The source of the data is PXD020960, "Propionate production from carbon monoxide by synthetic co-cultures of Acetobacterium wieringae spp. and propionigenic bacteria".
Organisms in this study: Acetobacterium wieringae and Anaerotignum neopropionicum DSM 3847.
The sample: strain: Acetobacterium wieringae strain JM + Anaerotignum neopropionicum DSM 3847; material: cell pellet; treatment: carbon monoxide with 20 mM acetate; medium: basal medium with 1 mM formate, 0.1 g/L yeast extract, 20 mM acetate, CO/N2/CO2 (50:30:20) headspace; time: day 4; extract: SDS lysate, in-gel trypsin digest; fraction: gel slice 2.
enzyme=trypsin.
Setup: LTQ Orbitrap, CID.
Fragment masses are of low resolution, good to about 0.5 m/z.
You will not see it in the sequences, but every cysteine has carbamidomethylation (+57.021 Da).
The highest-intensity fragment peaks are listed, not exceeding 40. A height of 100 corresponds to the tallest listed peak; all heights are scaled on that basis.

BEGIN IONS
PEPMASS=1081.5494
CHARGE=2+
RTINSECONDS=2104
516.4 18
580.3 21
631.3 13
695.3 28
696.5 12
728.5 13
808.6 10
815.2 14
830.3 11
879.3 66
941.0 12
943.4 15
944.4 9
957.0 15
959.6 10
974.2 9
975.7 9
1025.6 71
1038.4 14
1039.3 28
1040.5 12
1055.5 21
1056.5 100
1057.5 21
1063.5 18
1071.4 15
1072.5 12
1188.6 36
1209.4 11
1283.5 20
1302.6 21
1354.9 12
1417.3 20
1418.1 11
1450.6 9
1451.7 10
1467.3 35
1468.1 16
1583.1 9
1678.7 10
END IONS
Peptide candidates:
#1 ILQENFDNVPIALDTANM(ox)K (confidence 45%)
#2 LLQENFDNVPIALDTANM(ox)K (confidence 45%)
Peak assignments under the best match: b9-17 at 1056.5, y8 at 879.3, y11 at 1188.6, y6 at 695.3, y12 at 1302.6, b9-17 isotope at 1057.5, y5 or b5-18 at 580.3, b9-18 at 1055.5, b11 at 1283.5, y10-18 at 1071.4, y17-18(2+) at 959.6, y15 at 1678.7, b13-17 at 1450.6, b8 at 974.2